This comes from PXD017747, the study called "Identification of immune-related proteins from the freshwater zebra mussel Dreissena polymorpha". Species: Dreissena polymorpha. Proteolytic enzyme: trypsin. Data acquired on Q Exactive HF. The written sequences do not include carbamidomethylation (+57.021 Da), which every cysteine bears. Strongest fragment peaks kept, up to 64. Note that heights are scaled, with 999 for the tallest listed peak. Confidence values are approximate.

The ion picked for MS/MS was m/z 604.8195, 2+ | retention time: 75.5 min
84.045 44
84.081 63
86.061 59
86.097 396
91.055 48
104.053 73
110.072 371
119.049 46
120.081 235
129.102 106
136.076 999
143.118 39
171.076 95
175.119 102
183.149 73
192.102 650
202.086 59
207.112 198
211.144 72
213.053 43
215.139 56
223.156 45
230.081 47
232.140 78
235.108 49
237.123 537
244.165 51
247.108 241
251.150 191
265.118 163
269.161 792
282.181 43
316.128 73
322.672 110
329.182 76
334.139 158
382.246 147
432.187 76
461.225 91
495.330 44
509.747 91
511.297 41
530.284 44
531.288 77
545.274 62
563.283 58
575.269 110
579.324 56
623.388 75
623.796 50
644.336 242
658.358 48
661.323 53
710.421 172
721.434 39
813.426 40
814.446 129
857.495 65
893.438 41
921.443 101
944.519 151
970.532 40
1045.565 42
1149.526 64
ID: YTSFSGALIHL (99%)
Modified residues: none
Elemental formula: C57H85N13O16
Calculated mass: 1207.6237 Da
Precursor mass error: +0.6 ppm
Share of listed intensity explained: 58%
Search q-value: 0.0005
Protein match: C1q domain-containing protein (DPMN_190362, A0A9D4IBW5)
Protein's organism: Dreissena polymorpha
Order not fixed by the main ion series: G6-A7, H10-L11
Fragment annotation: 86.097 L/I immonium | 110.072 H immonium | 120.081 F immonium | 136.076 Y immonium | 207.112 int SF-CO | 235.108 int SF | 237.123 a2 | 247.108 b2-H2O | 251.150 y2-H2O | 265.118 b2 | 269.161 y2 | 329.182 int SGAL | 334.139 b3-H2O | 382.246 y3 | 495.330 y4 | 623.388 y6 | 710.421 y7 | 857.495 y8 | 944.519 y9 | 1045.565 y10